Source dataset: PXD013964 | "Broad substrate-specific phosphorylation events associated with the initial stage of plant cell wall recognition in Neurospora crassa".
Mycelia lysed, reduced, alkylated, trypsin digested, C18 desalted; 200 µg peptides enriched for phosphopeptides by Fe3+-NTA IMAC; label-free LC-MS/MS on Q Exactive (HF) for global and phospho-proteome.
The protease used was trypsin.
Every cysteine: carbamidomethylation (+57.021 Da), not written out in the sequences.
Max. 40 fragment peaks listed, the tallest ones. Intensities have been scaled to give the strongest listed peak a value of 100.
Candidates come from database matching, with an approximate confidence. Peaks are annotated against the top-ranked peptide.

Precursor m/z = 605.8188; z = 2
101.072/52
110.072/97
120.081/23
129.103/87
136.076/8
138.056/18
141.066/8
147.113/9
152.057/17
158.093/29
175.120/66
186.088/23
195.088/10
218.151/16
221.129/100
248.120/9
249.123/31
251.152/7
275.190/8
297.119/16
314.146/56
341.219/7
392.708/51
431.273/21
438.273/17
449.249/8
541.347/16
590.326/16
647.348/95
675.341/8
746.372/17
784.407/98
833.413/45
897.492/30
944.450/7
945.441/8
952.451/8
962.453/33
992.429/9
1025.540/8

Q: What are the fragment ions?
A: 784.407: y8, 110.072: immonium H, 647.348: y7, 175.120: y1, 314.146: b3, 101.072: immonium Q, 392.708: y8 2+, 897.492: y9, 158.093: a2, 186.088: b2, 297.119: b3-NH3, 590.326: y6, 195.088: internal HG, 449.249: y9 2+, 251.152: internal IH

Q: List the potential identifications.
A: NAQIHGSSIGAR, probability 0.99

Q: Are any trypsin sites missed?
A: Missed cleavages: none.

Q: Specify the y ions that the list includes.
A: y1, y6, y7, y8 and y9.